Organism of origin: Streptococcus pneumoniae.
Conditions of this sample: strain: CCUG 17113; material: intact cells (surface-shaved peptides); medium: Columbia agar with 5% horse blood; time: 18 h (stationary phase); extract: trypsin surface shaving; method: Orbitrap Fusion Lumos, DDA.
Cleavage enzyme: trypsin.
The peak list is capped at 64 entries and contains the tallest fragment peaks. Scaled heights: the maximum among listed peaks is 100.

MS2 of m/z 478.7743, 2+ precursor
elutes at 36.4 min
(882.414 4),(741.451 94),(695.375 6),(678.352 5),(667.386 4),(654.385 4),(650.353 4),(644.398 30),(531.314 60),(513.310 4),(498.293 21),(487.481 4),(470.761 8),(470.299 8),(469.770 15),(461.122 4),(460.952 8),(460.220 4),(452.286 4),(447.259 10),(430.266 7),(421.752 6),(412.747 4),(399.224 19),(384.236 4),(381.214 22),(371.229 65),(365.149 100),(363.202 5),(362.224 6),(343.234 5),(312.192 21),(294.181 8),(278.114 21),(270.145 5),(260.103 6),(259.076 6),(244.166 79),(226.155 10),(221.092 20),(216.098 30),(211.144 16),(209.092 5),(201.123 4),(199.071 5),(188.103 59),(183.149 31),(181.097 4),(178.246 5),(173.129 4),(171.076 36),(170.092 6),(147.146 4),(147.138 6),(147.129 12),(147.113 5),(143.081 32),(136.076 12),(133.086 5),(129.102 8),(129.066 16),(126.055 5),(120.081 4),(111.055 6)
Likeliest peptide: NTPITSVPK (0.99)
Modified residues: none
Chemical formula: C42H73N11O14
Monoisotopic mass: 955.5338 Da
Precursor error: +0.2 ppm
Intensity explained: 59%
Backbone bonds with an ion: 8 of 8
Protein match: Beta-N-acetylhexosaminidase (strH, P49610)
Organism: Streptococcus pneumoniae
Neutral mass: 955.534 Da
Stretches of unproven order: none
Peaks accounted for:
(882.414 4) unassigned,(741.451 94) y_7,(695.375 6) b_7-H2O,(678.352 5) unassigned,(667.386 4) unassigned,(654.385 4) unassigned,(650.353 4) unassigned,(644.398 30) y_6,(531.314 60) y_5,(513.310 4) unassigned,(498.293 21) internal PITSV,(487.481 4) unassigned,(470.761 8) unassigned,(470.299 8) unassigned,(469.770 15) p-H2O(2+),(461.122 4) unassigned,(460.952 8) unassigned,(460.220 4) unassigned,(452.286 4) unassigned,(447.259 10) unassigned,(430.266 7) y_4,(421.752 6) y_8(2+),(412.747 4) y_8-H2O(2+),(399.224 19) internal PITS,(384.236 4) unassigned,(381.214 22) unassigned,(371.229 65) y_7(2+),(365.149 100) unassigned,(363.202 5) unassigned,(362.224 6) y_7-H2O(2+),(343.234 5) y_3,(312.192 21) internal TPI,(294.181 8) internal TPI-H2O,(278.114 21) unassigned,(270.145 5) unassigned,(260.103 6) unassigned,(259.076 6) unassigned,(244.166 79) y_2,(226.155 10) y_2-H2O,(221.092 20) unassigned,(216.098 30) b_2,(211.144 16) internal PI,(209.092 5) unassigned,(201.123 4) unassigned,(199.071 5) b_2-NH3,(188.103 59) a_2,(183.149 31) internal PI-CO,(181.097 4) unassigned,(178.246 5) unassigned,(173.129 4) unassigned,(171.076 36) unassigned,(170.092 6) unassigned,(147.146 4) unassigned,(147.138 6) unassigned,(147.129 12) unassigned,(147.113 5) y_1,(143.081 32) unassigned,(136.076 12) unassigned,(133.086 5) unassigned,(129.102 8) y_1-H2O,(129.066 16) unassigned,(126.055 5) unassigned,(120.081 4) unassigned,(111.055 6) unassigned